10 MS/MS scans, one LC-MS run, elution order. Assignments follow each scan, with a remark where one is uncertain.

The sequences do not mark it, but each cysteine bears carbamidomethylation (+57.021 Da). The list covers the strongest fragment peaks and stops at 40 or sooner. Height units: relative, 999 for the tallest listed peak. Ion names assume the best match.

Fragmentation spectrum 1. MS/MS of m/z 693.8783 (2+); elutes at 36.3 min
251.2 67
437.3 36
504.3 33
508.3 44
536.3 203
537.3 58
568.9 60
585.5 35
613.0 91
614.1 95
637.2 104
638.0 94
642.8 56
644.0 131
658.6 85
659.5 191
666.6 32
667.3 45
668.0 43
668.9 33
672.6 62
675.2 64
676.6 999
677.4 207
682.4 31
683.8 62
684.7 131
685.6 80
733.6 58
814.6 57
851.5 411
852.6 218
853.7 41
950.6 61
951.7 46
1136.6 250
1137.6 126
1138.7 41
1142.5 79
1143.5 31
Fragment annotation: y4 (504.3) | y7 +PHI (851.5) | y8 +V (950.6) | y10 +GE (1136.6) | y10++ (568.9) | y11++ +H (637.2) | b2 +LH (251.2) | b4 +GE (437.3) | b5 +V (536.3) | a5 (508.3) | prec-H2O++ (684.7) | b5 isotope (537.3) | y7 isotope (852.6) | y8 isotope (951.7) | y10 isotope (1137.6)
Top hit: LHGEVPHIEVTR
Match confidence: probable, 90%
Could also be: -
Source protein: RAB11-binding protein RELCH (Relch, Q148V7)
Order not shown by the fragments: G3-E4, P6-I8, E9-R12

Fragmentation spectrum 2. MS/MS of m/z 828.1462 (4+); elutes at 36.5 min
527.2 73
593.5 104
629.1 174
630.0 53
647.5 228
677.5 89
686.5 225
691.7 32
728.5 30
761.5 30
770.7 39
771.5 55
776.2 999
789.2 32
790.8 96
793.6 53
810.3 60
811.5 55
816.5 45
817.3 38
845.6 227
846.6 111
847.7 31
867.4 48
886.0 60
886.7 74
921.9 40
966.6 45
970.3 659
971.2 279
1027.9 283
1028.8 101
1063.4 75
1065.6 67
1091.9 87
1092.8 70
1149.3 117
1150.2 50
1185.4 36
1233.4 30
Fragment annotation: y8 (776.2) | y17++ (886.0) | y19++ +PA (970.3) | y21++ +AD (1063.4) | y22++ +G (1091.9) | y23++ +D (1149.3) | y25++ +PA (1233.4) | b7 (677.5) | b9 +PA (845.6) | b13++ (593.5) | b14++ +A (629.1) | b15++ +D (686.5) | b17++ +PA (770.7) | y20++ or y31+++ (1027.9) | b9 isotope (846.6)
Top hit: ASAPRPPPAPADGADPAPVEESEARPDGEGSPSK
Match confidence: probable, 90%
Could also be: -
Source protein: Breakpoint cluster region protein (Bcr, Q6PAJ1)
Order not shown by the fragments: A1-P7, P8-A9, P10-A11, P16-A17, P18-P26, D27-K34

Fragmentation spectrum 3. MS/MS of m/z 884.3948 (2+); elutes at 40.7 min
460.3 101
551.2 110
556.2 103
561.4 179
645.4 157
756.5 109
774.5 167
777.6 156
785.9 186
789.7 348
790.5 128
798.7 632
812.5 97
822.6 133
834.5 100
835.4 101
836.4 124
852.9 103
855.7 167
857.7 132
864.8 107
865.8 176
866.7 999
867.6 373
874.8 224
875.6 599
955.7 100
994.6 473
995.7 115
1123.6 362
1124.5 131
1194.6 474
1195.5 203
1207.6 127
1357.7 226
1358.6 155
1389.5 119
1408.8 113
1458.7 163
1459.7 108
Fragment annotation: y4 (460.3) | y5 +T (561.4) | y7 +CL (834.5) | y8 +C (994.6) | y9 +E (1123.6) | y10 +A (1194.6) | y11 +Y (1357.7) | y12 +T (1458.7) | y13++ +H (798.7) | b6 (645.4) | b7 +E (774.5) | b10 +CCL (1207.6) | b5-H2O (556.2) | prec-H2O++ (875.6) | y8 isotope (995.7) | y9 isotope (1124.5) | y10 isotope (1195.5) | y11 isotope (1358.6) | y12 isotope (1459.7)
Top hit: GDHTYAECCLTVVSR
Match confidence: confident, 99%
Could also be: -
Source protein: Membrane-associated phosphatidylinositol transfer protein 1 (Pitpnm1, O35954)
Order not shown by the fragments: G1-D2, C9-L10, V12-R15

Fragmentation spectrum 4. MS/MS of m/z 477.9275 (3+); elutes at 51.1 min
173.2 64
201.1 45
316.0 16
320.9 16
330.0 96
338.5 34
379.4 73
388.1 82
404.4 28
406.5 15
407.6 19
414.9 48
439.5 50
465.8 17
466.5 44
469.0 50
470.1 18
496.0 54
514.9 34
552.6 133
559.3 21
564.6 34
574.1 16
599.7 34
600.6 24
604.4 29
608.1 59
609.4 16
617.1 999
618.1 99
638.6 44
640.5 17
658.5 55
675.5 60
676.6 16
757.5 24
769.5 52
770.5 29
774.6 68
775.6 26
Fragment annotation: y4 (404.4) | y6 +EA (604.4) | y7 +A (675.5) | y7++ (338.5) | y8 +V (774.6) | y8++ (388.1) | b5 (559.3) | b6 +V (658.5) | b7 +V (757.5) | b8++ +A (414.9) | b10++ +EA (514.9) | b11++ +V (564.6) | b6++ or y7-NH3++ (330.0) | y7 isotope (676.6) | y8 isotope (775.6)
Top hit: TLENTVVAEAVASK
Match confidence: probable, 90%
Could also be: -
Source protein: Diacylglycerol kinase eta (Dgkh, D3YXJ0)
Order not shown by the fragments: T1-T5, E9-A10, A12-K14

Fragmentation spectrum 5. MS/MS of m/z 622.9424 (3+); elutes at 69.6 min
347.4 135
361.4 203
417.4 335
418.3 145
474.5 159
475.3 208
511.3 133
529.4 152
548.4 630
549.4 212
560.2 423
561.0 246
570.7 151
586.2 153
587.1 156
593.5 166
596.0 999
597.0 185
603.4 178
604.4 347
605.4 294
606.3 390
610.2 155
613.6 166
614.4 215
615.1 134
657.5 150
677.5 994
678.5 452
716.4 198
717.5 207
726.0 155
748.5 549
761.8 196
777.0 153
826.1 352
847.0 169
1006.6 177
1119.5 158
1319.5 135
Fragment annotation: y3 +ELR (417.4) | y4 +M (548.4) | y5 +E (677.5) | y6 +A (748.5) | y10++ (610.2) | y13++ +GMD (761.8) | y14++ +E (826.1) | b9 (1006.6) | b10 +L (1119.5) | b10++ (560.2) | b11++ +A (596.0) | b12 +E (1319.5) | b13++ +M (726.0) | b15++ +EL (847.0) | b11-H2O++ (587.1) | y4 isotope (549.4) | y5 isotope (678.5)
Top hit: DTEGMDEIDLAEMELR
Match confidence: confident, 99%
Could also be: -
Source protein: Plasma membrane calcium-transporting ATPase 4 (Atp2b4, Q6Q477)
Order not shown by the fragments: D1-T2, G4-D6, E7-D9, E14-L15

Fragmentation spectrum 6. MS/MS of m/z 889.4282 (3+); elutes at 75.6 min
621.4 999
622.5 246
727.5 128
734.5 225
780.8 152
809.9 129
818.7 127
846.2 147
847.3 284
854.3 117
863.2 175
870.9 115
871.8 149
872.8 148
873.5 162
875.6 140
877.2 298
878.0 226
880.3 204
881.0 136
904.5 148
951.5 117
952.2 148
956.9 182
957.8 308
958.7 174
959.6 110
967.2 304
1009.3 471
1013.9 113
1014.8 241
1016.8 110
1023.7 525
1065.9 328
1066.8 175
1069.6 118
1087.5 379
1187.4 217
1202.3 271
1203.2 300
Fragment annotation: y5 (621.4) | y6 +I (734.5) | b10 (1087.5) | b18++ (967.2) | b19++ +I (1023.7) | b22++ +PDD (1187.4) | b10-H2O (1069.6) | y5 isotope (622.5)
Top hit: TISEDSIEVLSTCPSEALIPDDFK
Match confidence: possible, 60%
Could also be: -

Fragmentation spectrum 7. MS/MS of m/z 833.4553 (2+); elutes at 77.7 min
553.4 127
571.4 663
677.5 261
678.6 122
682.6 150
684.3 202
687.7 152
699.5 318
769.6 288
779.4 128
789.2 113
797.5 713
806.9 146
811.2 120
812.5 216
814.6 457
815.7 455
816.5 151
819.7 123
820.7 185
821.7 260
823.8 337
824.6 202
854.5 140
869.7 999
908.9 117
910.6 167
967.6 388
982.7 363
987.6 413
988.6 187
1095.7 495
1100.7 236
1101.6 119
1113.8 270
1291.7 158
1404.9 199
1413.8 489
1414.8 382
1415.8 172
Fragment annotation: y5 (571.4) | y6 +Q (699.5) | y7 +I (812.5) | y8 +G (869.7) | y9 +L (982.7) | y10 +M (1113.8) | y12++ +FL (687.7) | b4 (553.4) | b5 +M (684.3) | b6 +L (797.5) | b7 +G (854.5) | b8 +I (967.6) | b9 +Q (1095.7) | b11 +PV (1291.7) | b12 +I (1404.9) | y6-NH3 (682.6)
Top hit: YEFLMLGIQPVIDK
Match confidence: probable, 90%
Could also be: -
Order not shown by the fragments: Y1-E2, F3-L4, P10-V11, D13-K14

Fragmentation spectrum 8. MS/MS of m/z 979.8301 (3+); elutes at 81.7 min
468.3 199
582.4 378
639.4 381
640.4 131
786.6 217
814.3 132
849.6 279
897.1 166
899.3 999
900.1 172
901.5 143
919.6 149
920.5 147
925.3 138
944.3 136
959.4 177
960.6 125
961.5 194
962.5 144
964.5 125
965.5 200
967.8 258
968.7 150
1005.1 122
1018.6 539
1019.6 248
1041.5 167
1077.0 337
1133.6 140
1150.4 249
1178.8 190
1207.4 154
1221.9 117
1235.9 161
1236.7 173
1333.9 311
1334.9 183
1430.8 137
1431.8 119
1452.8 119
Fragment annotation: y4 (468.3) | y5 +N (582.4) | y6 +G (639.4) | y7 +F (786.6) | b8 (919.6) | b9 +V (1018.6) | b13 (1430.8) | b17++ (967.8) | b18++ +F (1041.5) | b19++ +A (1077.0) | b20++ +F (1150.4) | b21++ +G (1178.8) | b22++ +N (1235.9) | b24++ +PV (1333.9) | b8-H2O (901.5) | y6 isotope (640.4) | b9 isotope (1019.6) | b13 isotope (1431.8)
Top hit: FPPETYALVGQQVTLECFAFGNPVPR
Match confidence: probable, 90%
Could also be: -
Source protein: Contactin-2 (Cntn2, Q61330)
Order not shown by the fragments: F1-L8, G10-V13, T14-C17, P23-V24, P25-R26

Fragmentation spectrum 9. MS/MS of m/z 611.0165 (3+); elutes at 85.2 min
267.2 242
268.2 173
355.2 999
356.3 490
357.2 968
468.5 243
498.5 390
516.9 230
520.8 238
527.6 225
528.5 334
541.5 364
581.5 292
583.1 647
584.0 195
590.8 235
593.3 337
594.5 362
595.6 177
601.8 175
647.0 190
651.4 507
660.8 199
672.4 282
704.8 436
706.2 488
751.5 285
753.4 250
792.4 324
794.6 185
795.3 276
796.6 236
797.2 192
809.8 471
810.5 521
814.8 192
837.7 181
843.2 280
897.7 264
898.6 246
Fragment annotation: y5 (651.4) | y7 +FV (897.7) | y10++ +PAV (583.1) | y14++ (795.3) | b10++ (541.5) | b11++ +V (590.8) | b12++ +Y (672.4) | b15++ +IEV (843.2)
Top hit: NQPLTLPAVFVYIEVK
Match confidence: probable, 90%
Could also be: -
Order not shown by the fragments: N1-Q2, P3-L6, P7-V9, I13-V15

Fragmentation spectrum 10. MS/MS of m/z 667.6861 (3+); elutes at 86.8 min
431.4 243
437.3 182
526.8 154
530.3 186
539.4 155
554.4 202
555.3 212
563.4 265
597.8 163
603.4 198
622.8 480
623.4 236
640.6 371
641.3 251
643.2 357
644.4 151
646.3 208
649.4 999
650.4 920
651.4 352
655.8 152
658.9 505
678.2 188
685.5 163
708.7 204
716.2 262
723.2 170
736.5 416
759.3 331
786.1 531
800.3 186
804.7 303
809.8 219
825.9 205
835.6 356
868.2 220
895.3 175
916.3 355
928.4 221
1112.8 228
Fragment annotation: y4 (431.4) | y5 +V (530.3) | y12++ (623.4) | y18++ (916.3) | b13++ (622.8) | b15++ +DL (736.5) | b16++ +V (786.1) | b17++ +V (835.6) | b19++ +QG (928.4) | y6 or b7 (643.2)
Top hit: AVGWGATIMVDAADLVVQGK
Match confidence: probable, 90%
Could also be: -
Source protein: Huntingtin-interacting protein 1 (Hip1, Q8VD75)
Order not shown by the fragments: A1-V2, G3-I8, M9-A13, D14-L15, Q18-G19

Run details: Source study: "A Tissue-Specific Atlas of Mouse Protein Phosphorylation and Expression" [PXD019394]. Sample origin: Mus musculus. Proteolysis: trypsin. Fragmentation: CID; instrument: LTQ Orbitrap. Fragments were measured at unit resolution, so match them within 0.5 m/z.